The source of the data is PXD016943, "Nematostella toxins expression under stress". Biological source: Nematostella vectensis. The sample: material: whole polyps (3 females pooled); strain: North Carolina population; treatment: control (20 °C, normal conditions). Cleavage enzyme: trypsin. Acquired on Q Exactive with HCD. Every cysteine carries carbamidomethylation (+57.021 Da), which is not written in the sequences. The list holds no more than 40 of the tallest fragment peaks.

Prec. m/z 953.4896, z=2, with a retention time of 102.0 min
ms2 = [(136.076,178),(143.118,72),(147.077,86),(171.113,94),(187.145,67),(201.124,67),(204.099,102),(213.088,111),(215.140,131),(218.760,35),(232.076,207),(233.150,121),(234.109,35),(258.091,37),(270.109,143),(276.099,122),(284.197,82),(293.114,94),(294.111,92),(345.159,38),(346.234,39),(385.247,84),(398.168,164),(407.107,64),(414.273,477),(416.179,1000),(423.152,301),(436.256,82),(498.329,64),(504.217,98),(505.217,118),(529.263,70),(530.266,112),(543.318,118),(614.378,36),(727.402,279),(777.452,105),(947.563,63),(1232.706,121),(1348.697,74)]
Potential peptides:
#1 ACLSNQGDLAVYTVPGLK | 85%
#2 something else | 15%
Mods: only the fixed ones | Molecular formula: C83H136N22O27S | Theoretical neutral mass: 1904.9666 Da | Backbone bonds with an ion: 6 of 17 | Protein: Lethal giant larvae homologue 2 domain-containing protein (NEMVEDRAFT_v1g85009, A7RKR7) | Cleavage: one end was not made by the enzyme
Fragment matches: {"414.273": "y4", "777.452": "y7", "947.563": "y9", "1232.706": "y12", "232.076": "b2", "345.159": "b3", "284.197": "internal LAV", "136.076": "immonium Y"}